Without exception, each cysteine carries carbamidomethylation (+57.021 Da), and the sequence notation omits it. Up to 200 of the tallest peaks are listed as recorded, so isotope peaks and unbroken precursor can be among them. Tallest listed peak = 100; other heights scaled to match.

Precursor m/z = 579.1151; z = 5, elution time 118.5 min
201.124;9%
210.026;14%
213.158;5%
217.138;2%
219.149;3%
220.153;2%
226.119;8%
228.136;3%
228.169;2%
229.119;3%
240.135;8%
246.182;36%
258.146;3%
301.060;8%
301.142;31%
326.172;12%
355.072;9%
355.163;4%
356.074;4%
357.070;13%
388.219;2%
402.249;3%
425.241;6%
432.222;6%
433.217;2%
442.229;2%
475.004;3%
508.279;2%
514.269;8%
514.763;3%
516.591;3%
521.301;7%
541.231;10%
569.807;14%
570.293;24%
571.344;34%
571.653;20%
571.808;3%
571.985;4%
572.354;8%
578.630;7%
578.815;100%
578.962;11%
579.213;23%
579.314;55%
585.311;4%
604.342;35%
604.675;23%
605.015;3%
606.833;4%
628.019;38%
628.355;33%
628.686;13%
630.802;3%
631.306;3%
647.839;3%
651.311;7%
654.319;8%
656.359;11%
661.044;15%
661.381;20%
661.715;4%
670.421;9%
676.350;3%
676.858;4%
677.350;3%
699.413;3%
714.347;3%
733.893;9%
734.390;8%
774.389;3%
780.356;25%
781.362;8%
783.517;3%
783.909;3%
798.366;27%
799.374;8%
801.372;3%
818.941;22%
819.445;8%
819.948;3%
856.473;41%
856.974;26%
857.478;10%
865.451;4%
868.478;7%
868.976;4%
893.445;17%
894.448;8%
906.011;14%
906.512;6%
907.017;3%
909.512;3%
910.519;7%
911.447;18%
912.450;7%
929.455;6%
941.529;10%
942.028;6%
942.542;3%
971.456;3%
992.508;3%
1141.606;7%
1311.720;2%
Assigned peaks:
- y2, 246.182
- y5, 571.344
- y6, 670.421
- y17++, 856.473
- y18++, 906.011
- y18+++, 604.342
- y19++, 941.529
- y19+++, 628.019
- y20+++, 661.044
- y25^5, 508.279
- b2, 258.146
- b7, 798.366
- b8, 911.447
- b2-H2O, 240.135
- b6-H2O, 651.311
- b7-H2O, 780.356
- b8-H2O, 893.445
- b9-H2O, 992.508
- int(LD-CO), 201.124
- int(PQ), 226.119
- int(AVG), 228.136
- int(LD), 229.119
- int(PLD), 326.172
- int(PQE), 355.163
- int(VPLD), 425.241
- int(PQEGE), 541.231
- y18+++ isotope, 604.675
- y18+++ 2nd isotope, 605.015
- y19+++ isotope, 628.355
- y19+++ 2nd isotope, 628.686
- y20+++ isotope, 661.381
- y20+++ 2nd isotope, 661.715
- b7-H2O isotope, 781.362
- b7 isotope, 799.374
- y17++ isotope, 856.974
- y17++ 2nd isotope, 857.478
- b8-H2O isotope, 894.448
- y18++ isotope, 906.512
- y18++ 2nd isotope, 907.017
- b8 isotope, 912.450
- y19++ isotope, 942.028
First choice: EKPQEGEIVAVGSGARDEAGKLVPLDVK (90%)
Mods: none
Explained intensity: 51%
Bond coverage: 10 of 27
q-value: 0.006
Neutral mass: 2890.539 Da
Order taken from the database: E1-K2, Q4-E7, G12-L22, P24-D26, V27-K28

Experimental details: Proteolysis: trypsin. For these measurements the instrument was Q Exactive.